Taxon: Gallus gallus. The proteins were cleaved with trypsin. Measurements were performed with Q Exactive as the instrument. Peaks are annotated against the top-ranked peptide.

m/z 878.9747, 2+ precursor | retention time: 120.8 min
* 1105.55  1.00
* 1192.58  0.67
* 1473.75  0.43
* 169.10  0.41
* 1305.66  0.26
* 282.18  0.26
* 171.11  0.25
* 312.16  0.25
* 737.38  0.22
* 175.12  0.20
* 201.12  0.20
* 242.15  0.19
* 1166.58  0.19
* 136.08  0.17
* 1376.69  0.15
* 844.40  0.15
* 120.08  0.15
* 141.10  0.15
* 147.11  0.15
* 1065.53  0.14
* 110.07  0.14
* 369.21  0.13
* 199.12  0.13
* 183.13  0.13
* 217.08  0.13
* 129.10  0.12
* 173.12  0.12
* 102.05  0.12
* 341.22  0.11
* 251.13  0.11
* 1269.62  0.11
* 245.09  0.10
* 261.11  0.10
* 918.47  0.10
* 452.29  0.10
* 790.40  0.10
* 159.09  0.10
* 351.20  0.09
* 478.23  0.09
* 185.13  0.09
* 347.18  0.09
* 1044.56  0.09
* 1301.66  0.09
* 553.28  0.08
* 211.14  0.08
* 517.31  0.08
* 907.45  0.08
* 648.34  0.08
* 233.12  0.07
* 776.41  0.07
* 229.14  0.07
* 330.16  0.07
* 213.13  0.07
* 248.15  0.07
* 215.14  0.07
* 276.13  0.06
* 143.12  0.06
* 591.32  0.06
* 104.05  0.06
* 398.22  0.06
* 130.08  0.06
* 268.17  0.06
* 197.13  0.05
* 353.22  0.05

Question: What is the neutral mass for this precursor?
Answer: By the relation M = (m/z − 1.00728) × 2, M is 1755.935 Da.

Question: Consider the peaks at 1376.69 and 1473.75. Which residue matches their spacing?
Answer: The residue matching the gap of 97.06 is proline (P), residue mass 97.05.

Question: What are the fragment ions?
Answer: 104.05 immonium M, 143.12 a2, 171.11 b2, 175.12 y1, 282.18 int(ALP), 353.22 int(ALPA), 369.21 int(PALS), 452.29 b5, 517.31 y5, 553.28 y10++, 648.34 y6, 737.38 y14++, 776.41 y7, 907.45 y8, 1105.55 y10, 1192.58 y11, 1305.66 y12, 1376.69 y13, 1473.75 y14

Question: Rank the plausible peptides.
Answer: VALPALSPTMQMGTIAR
Probability correct: 0.99
Likely interfering peptide: LSEMETFQAQLMAEK (2+, m/z 878.42): 147.11 y1, 330.16 b3, 478.23 y4, 591.32 y5, 918.47 y8, 1166.58 y10